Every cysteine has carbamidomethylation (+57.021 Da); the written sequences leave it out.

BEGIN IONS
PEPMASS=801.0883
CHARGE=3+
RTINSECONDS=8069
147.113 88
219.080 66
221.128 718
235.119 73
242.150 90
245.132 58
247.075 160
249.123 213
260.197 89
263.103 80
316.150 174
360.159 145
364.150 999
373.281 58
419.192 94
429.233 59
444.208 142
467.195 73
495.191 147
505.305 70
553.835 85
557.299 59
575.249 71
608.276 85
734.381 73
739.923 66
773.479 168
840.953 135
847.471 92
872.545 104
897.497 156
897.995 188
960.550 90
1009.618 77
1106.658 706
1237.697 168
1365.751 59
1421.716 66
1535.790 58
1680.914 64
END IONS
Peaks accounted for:
m/z 147.113: y1
m/z 260.197: y2
m/z 373.281: y3
m/z 773.479: y7
m/z 872.545: y8
m/z 505.305: y9^2+
m/z 1106.658: y10
m/z 553.835: y10^2+
m/z 1237.697: y11
m/z 1365.751: y12
m/z 739.923: y13^2+
m/z 1680.914: y15
m/z 840.953: y15^2+
m/z 897.497: y16^2+
m/z 249.123: b2
m/z 364.150: b3
m/z 495.191: b4
m/z 608.276: b5
m/z 221.128: a2
m/z 467.195: a4
m/z 219.080: int. DM-CO
m/z 235.119: int. PH
m/z 242.150: int. LQ
m/z 245.132: int. MI
m/z 247.075: int. DM
m/z 263.103: int. FD
m/z 316.150: int. ISD
m/z 360.159: int. DMI
m/z 429.233: int. IISD
m/z 444.208: int. SDLQ
m/z 897.995: y16^2+ iso1
Best candidate: TFDMIISDLQMPHVTGIELLK [very strong, 99%]
Molecular formula: C108H177N25O32S2
Precursor mass error: -0.1 ppm

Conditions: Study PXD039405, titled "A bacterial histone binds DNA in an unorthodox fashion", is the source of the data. Protein cleavage by trypsin. Fragmentation by HCD.